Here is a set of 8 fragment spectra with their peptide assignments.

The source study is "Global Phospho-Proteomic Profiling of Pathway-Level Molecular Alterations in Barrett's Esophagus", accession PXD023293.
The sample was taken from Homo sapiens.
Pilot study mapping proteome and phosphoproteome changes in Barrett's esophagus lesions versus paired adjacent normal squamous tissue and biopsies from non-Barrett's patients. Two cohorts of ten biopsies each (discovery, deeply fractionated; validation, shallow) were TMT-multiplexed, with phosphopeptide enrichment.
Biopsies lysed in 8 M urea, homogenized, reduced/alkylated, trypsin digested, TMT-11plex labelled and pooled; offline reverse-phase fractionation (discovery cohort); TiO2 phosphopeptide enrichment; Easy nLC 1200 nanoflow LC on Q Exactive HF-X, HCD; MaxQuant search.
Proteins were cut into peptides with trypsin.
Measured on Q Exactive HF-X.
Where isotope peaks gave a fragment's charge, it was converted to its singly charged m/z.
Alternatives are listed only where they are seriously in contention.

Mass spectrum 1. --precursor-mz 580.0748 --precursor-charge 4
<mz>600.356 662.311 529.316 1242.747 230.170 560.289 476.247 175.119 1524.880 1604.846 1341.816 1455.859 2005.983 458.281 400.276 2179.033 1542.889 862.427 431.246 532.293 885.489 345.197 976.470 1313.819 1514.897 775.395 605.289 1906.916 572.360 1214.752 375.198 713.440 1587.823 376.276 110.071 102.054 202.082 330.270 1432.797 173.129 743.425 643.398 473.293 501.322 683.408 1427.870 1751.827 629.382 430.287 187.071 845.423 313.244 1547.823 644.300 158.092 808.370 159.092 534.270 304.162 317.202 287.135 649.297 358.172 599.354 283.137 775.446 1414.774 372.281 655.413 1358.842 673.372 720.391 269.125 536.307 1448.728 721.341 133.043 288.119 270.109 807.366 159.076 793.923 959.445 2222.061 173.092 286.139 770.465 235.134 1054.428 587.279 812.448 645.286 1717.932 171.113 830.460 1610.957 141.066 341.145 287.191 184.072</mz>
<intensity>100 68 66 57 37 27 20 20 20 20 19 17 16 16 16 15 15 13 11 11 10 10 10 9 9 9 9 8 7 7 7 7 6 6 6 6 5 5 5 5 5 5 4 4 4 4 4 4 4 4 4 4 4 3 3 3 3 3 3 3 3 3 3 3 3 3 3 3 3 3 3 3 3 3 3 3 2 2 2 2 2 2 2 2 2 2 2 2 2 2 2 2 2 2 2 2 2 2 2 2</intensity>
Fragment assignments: 175.119 (y1 +R); 304.162 (y2 +E); 375.198 (y3 +A); 476.247 (y4 +T); 605.289 (y5 +E); 662.311 (y6 +G); 775.395 (y7 +L); 862.427 (y8 +S); 976.470 (y9 +N); 1432.797 (y11 +K[TMT6plex]V); 1547.823 (y12 +D); 1604.846 (y13 +G); 1717.932 (y14 +L); 345.197 (b1 +[TMT6plex]-D); 458.281 (b2 +L); 529.316 (b3 +A); 600.356 (b4 +A); 713.440 (b5 +L); 770.465 (b6 +G); 885.489 (b7 +D); 1242.747 (b8 +K[TMT6plex]); 1341.816 (b9 +V); 1455.859 (b10 +N); 1542.889 (b11 +S); 158.092 (y1-NH3); 287.135 (y2-NH3); 358.172 (y3-NH3); 587.279 (y5-H2O); 644.300 (y6-H2O); 645.286 (y6-NH3); 959.445 (y9-NH3); 1414.774 (y11-H2O); 1587.823 (y13-NH3); 793.923 (y13-H2O²⁺); 1524.880 (b11-H2O); 317.202 (a1); 430.287 (a2); 501.322 (a3); 572.360 (a4); 1214.752 (a8); 1313.819 (a9); 1427.870 (a10); 1514.897 (a11); 159.076 (int GE-CO); 171.113 (int LG); 173.092 (int TA); 184.072 (int NS-H2O); 187.071 (int GE); 202.082 (int NS); 270.109 (int GET-H2O); 286.139 (int LGD); 288.119 (int GET); 473.293 (int DK[TMT6plex]); 629.382 (int GDK[TMT6plex]V); 643.398 (int LGDK[TMT6plex]); 102.054 (imm. E); 230.170 (whole tag)
Peptide call: [TMT6plex]-DLAALGDK[TMT6plex]VNSLGETAER, confident, 99%

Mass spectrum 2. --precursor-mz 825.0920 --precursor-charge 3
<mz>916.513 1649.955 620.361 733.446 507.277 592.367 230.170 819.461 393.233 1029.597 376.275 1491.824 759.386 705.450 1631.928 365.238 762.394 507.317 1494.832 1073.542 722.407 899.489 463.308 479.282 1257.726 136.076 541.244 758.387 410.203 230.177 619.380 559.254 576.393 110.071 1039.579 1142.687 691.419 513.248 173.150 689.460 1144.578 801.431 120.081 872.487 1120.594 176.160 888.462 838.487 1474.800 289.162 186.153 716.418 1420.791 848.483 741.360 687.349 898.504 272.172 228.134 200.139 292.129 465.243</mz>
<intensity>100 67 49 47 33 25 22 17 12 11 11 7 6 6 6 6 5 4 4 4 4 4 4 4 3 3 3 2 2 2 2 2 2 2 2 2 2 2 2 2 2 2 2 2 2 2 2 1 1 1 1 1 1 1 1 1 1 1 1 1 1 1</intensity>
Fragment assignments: 376.275 (y1 +K[TMT6plex]); 463.308 (y2 +S); 576.393 (y3 +I); 691.419 (y4 +D); 838.487 (y5 +F); 801.431 (b5); 888.462 (b6 +S); 1073.542 (b8 +QG); 1144.578 (b9 +A); 120.081 (imm. F); 136.076 (imm. Y); 230.170 (whole tag)
Peptide call: [TMT6plex]-QTIDNSQGAYQEAFDISK[TMT6plex], probable, 90%

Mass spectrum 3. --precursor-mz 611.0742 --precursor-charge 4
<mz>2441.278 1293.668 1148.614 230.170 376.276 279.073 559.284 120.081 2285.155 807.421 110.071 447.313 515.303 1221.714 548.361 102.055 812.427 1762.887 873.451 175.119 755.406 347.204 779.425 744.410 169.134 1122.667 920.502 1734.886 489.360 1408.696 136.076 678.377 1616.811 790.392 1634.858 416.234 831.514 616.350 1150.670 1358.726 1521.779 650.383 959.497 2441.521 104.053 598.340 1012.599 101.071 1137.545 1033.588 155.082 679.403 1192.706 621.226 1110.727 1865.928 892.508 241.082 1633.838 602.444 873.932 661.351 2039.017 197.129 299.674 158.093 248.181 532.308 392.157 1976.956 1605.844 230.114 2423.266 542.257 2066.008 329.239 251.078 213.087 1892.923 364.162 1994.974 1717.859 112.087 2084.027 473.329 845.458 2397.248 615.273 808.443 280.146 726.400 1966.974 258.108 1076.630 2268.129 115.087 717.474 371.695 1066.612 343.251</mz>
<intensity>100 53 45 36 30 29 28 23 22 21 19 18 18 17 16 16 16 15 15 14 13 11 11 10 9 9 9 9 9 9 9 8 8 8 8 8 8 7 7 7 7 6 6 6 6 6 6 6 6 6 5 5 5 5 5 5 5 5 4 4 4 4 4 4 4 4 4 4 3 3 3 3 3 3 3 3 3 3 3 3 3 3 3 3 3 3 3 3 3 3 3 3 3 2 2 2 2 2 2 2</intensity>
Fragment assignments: 376.276 (y1 +K[TMT6plex]); 447.313 (y2 +A); 548.361 (y3 +T); 679.403 (y4 +M); 808.443 (y5 +E); 1293.668 (y9); 1408.696 (y10 +D); 1521.779 (y11 +L); 1634.858 (y12 +I); 678.377 (b3 +[TMT6plex]-RYE); 807.421 (b4 +E); 920.502 (b5 +I); 1033.588 (b6 +L); 1148.614 (b7 +D); 1633.838 (b11); 1762.887 (b12 +E); 1994.974 (b14 +MT); 2066.008 (b15 +A); 873.451 (y13-H2O²⁺); 532.308 (b2-NH3); 661.351 (b3-NH3); 790.392 (b4-NH3); 1358.726 (b9-NH3); 1616.811 (b11-NH3); 1976.956 (b14-H2O); 650.383 (a3); 779.425 (a4); 892.508 (a5); 1605.844 (a11); 1734.886 (a12); 1966.974 (a14); 2441.278 (precursor); 102.055 (imm. E); 104.053 (imm. M); 112.087 (imm. R-NH3); 136.076 (imm. Y); 230.170 (whole tag)
Peptide call: [TMT6plex]-RYEEILDAREEEMTAK[TMT6plex], confident, 99%

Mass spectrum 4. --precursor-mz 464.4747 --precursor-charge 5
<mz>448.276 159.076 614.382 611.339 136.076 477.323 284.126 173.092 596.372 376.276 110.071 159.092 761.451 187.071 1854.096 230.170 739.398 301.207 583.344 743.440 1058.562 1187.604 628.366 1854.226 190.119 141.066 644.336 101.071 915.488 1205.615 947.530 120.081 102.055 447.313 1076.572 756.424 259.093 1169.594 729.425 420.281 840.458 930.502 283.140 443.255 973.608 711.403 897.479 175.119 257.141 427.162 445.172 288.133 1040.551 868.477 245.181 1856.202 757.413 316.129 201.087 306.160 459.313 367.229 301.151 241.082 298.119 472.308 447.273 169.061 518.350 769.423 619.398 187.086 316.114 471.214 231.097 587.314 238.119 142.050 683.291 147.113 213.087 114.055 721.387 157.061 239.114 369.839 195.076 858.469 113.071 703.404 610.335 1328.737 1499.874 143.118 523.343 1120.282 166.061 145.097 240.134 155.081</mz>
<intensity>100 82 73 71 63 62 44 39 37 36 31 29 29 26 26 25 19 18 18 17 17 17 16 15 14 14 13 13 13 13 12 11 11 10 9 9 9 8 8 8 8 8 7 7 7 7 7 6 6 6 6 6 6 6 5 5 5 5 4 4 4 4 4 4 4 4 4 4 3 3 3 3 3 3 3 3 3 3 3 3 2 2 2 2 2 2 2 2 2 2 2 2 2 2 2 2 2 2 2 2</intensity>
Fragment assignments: 376.276 (y1 +K[TMT6plex]); 447.313 (y2 +A); 518.350 (y3 +A); 619.398 (y4 +T); 367.229 (b1 +[TMT6plex]-H); 587.314 (b3 +YG); 644.336 (b4 +G); 757.413 (b5 +L); 858.469 (b6 +T); 915.488 (b7 +G); 1499.874 (b10 +LNK[TMT6plex]); 840.458 (b6-H2O); 897.479 (b7-H2O); 729.425 (a5); 102.055 (imm. E); 110.071 (imm. H); 136.076 (imm. Y); 230.170 (whole tag)
Peptide call: [TMT6plex]-HYGGLTGLNK[TMT6plex]AETAAK[TMT6plex], confident, 99%

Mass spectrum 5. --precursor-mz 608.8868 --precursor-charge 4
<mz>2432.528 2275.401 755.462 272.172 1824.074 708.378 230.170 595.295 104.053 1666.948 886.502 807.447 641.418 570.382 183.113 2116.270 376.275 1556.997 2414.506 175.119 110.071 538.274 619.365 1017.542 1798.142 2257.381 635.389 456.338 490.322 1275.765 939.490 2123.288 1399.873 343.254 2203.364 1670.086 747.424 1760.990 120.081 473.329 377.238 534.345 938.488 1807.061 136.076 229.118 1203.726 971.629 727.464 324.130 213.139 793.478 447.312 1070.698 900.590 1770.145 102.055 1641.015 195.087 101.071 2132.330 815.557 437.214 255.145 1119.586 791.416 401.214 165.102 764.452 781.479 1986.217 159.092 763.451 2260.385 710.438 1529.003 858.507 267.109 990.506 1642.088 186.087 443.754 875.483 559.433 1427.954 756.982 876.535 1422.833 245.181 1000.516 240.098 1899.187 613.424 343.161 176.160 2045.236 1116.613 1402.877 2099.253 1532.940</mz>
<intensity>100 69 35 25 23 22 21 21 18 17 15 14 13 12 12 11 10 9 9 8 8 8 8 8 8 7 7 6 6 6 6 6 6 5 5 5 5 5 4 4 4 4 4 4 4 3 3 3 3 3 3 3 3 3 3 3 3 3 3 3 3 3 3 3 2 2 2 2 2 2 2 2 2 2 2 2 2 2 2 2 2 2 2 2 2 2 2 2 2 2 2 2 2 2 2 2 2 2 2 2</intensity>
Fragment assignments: 376.275 (y1 +K[TMT6plex]); 447.312 (y2 +A); 534.345 (y3 +S); 635.389 (y4 +T); 763.451 (y5 +Q); 876.535 (y6 +I); 1532.940 (y10); 2132.330 (y13 +LK[TMT6plex]E); 900.590 (b4); 971.629 (b5 +A); 1070.698 (b6 +V); 1427.954 (b7 +K[TMT6plex]); 1556.997 (b8 +E); 1670.086 (b9 +I); 1798.142 (b10 +Q); 1899.187 (b11 +T); 1986.217 (b12 +S); 1529.003 (a8); 1642.088 (a9); 1770.145 (a10); 2432.528 (precursor); 101.071 (imm. Q); 102.055 (imm. E); 230.170 (whole tag)
Peptide call: [TMT6plex]-ALK[TMT6plex]EAVK[TMT6plex]EIQTSAK[TMT6plex], probable, 90%

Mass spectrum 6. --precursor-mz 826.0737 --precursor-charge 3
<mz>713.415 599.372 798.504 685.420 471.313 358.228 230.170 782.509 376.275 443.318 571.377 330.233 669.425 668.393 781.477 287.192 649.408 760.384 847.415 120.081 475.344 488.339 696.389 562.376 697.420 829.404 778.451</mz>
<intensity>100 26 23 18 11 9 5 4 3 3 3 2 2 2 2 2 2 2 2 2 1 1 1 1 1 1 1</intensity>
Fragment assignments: 376.275 (y1 +K[TMT6plex]); 475.344 (y2 +V); 562.376 (y3 +S); 649.408 (y4 +S); 778.451 (y5 +E); 760.384 (b4); 847.415 (b5 +S); 829.404 (b5-H2O); 120.081 (imm. F); 230.170 (whole tag)
Peptide call: [TMT6plex]-SEWQSMTQESFQESSVK[TMT6plex], probable, 90%

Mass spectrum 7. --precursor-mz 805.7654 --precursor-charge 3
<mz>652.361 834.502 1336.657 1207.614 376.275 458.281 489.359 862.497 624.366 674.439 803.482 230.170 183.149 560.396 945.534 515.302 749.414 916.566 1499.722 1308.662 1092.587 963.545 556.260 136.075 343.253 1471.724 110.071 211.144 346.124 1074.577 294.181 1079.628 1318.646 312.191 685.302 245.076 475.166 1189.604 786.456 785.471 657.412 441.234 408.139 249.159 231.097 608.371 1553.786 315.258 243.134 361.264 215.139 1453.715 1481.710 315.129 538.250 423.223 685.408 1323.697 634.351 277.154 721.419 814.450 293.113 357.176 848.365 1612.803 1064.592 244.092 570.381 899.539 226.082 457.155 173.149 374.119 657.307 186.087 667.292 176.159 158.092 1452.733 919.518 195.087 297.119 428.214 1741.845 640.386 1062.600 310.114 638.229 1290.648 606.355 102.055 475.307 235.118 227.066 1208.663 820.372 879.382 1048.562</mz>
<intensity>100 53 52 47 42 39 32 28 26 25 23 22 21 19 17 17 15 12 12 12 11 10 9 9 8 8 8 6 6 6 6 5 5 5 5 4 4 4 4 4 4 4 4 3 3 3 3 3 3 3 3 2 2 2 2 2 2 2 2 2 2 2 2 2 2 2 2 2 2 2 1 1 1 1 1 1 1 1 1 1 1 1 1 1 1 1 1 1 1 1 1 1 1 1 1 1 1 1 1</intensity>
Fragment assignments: 376.275 (y1 +K[TMT6plex]); 489.359 (y2 +L); 560.396 (y3 +A); 674.439 (y4 +N); 803.482 (y5 +E); 916.566 (y6 +L); 1079.628 (y7 +Y); 1208.663 (y8 +E); 1323.697 (y9 +D); 1452.733 (y10 +E); 1553.786 (y11 +T); 343.253 (b1 +[TMT6plex]-L); 458.281 (b2 +D); 515.302 (b3 +G); 652.361 (b4 +H); 749.414 (b5 +P); 862.497 (b6 +I); 963.545 (b7 +T); 1092.587 (b8 +E); 1207.614 (b9 +D); 1336.657 (b10 +E); 1499.722 (b11 +Y); 1612.803 (b12 +L); 1741.845 (b13 +E); 657.412 (y4-NH3); 785.471 (y5-H2O); 786.456 (y5-NH3); 899.539 (y6-NH3); 1062.600 (y7-NH3); 634.351 (b4-H2O); 945.534 (b7-H2O); 1074.577 (b8-H2O); 1189.604 (b9-H2O); 1318.646 (b10-H2O); 1481.710 (b11-H2O); 315.258 (a1); 624.366 (a4); 721.419 (a5); 834.502 (a6); 1064.592 (a8); 1308.662 (a10); 1471.724 (a11); 158.092 (int NA-CO); 183.149 (int PI-CO); 186.087 (int NA); 195.087 (int GH); 211.144 (int PI); 215.139 (int IT); 226.082 (int EN-H2O); 227.066 (int ED-H2O); 231.097 (int TE); 235.118 (int HP); 243.134 (int LE); 244.092 (int EN); 245.076 (int ED); 249.159 (int YL-CO); 277.154 (int YL); 293.113 (int EY); 294.181 (int PIT-H2O); 297.119 (int ENA-H2O); 310.114 (int DGH); 312.191 (int PIT); 315.129 (int ENA); 346.124 (int TED); 357.176 (int LEN); 374.119 (int EDE); 408.139 (int DEY); 428.214 (int LENA); 441.234 (int PITE); 475.166 (int TEDE); 556.260 (int PITED); 685.302 (int PITEDE); 102.055 (imm. E); 110.071 (imm. H); 136.075 (imm. Y); 230.170 (whole tag)
Peptide call: [TMT6plex]-LDGHPITEDEYLENALK[TMT6plex], confident, 99%

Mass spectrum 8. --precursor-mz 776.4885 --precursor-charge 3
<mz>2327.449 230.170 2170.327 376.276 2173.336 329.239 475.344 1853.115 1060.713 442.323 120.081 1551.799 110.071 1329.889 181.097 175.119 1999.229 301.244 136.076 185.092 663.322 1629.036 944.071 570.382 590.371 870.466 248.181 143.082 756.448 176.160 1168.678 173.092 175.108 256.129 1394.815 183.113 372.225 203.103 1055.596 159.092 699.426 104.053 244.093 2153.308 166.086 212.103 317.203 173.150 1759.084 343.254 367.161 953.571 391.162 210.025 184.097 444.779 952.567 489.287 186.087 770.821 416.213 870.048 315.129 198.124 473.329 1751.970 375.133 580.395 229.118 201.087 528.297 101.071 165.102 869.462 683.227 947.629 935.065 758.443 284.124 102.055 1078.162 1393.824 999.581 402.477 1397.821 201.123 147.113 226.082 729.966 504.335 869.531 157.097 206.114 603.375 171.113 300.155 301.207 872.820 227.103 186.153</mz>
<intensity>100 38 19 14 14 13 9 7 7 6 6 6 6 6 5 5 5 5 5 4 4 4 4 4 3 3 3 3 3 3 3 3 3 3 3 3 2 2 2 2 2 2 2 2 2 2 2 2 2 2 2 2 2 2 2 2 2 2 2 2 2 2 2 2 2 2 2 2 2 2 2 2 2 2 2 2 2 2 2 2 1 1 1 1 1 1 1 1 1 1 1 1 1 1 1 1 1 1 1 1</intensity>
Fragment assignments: 376.276 (y1 +K[TMT6plex]); 475.344 (y2 +V); 590.371 (y3 +D); 947.629 (y4 +K[TMT6plex]); 1060.713 (y5 +L); 580.395 (y6²⁺ +V); 1329.889 (y8 +GL); 729.966 (y9²⁺ +E); 1629.036 (y11 +GL); 1999.229 (y14 +IQE); 329.239 (b1 +[TMT6plex]-V); 442.323 (b2 +I); 570.382 (b3 +Q); 699.426 (b4 +E); 756.448 (b5 +G); 869.531 (b6 +L); 1055.596 (b8 +EG); 1168.678 (b9 +L); 1853.115 (b13); 935.065 (y13-NH3²⁺); 301.244 (a1); 770.821 (precursor-NH3³⁺); 2327.449 (precursor); 300.155 (int EGL); 315.129 (int QEG); 101.071 (imm. Q); 102.055 (imm. E); 230.170 (whole tag)
Peptide call: [TMT6plex]-VIQEGLEGLVLK[TMT6plex]DVK[TMT6plex], confident, 99%